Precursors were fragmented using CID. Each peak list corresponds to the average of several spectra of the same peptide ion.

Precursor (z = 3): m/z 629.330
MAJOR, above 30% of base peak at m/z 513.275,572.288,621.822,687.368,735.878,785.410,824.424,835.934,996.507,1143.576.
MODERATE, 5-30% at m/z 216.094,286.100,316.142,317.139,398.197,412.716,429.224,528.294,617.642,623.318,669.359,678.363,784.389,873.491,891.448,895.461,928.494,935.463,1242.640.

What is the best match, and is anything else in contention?
1. SQTVDLVFTAHPTQSVR (prob. 0.99)

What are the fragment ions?
216.09	b2
316.14	internal-TVD
317.14	b3
398.20	b4-H2O
412.72	y7++
429.22	internal-TVDL
572.29	y10++
621.82	y11++
623.32	p-H2O+++
669.36	y6-H2O
678.36	y12++
687.37	y6
735.88	y13++
785.41	y14++
824.42	y7
835.93	y15++
891.45	y16-NH3++
895.46	y8
996.51	y9
1143.58	y10
1242.64	y11

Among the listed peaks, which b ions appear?
b2 and b3.

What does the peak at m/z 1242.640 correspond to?
The signal at m/z 1242.640 corresponds to y11, namely the last 11 residues (VFTAHPTQSVR), charge 1+.

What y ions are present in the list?
y6, y7, y8, y9, y10, y11, y12, y13, y14 and y15.